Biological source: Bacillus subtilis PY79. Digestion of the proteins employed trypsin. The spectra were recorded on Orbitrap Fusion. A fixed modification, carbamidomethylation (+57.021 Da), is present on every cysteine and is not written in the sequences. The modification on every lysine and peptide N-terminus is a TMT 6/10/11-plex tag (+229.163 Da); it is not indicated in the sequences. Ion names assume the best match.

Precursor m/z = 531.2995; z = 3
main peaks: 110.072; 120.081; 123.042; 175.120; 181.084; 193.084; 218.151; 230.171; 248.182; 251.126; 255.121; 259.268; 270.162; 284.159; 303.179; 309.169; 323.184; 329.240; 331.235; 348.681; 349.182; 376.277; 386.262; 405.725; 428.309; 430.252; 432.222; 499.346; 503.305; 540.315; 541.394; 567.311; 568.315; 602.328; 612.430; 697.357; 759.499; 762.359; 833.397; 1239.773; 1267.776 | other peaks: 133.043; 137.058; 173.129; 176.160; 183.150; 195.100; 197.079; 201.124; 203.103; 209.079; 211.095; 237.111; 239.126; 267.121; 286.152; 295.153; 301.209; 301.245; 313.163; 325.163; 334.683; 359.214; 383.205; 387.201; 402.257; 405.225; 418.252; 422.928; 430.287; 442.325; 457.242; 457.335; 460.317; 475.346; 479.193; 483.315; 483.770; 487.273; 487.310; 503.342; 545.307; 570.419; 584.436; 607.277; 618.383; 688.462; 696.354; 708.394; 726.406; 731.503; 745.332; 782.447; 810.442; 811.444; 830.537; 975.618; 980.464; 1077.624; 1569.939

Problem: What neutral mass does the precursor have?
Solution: The neutral mass is 1590.877 Da, from (m/z − 1.00728) × 3.

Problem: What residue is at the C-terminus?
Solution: It is arginine (R).

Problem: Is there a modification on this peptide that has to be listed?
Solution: No reportable modification.

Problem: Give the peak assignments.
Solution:
175.120,y1 +R
303.179,y2 +Q
432.222,y3 +E
545.307,y4 +L
602.328,y5 +G
762.359,y6 +C
833.397,y7 +A
980.464,y8 +F
329.240,b1 +V
428.309,b2 +V
499.346,b3 +A
612.430,b4 +L
759.499,b5 +F
830.537,b6 +A
286.152,y2-NH3
745.332,y6-NH3
301.245,a1
584.436,a4
731.503,a5
120.081,F immonium
133.043,C(cam) immonium
230.171,cleaved tag

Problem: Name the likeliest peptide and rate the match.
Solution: VVALFACGLEQR (near certain, 99%)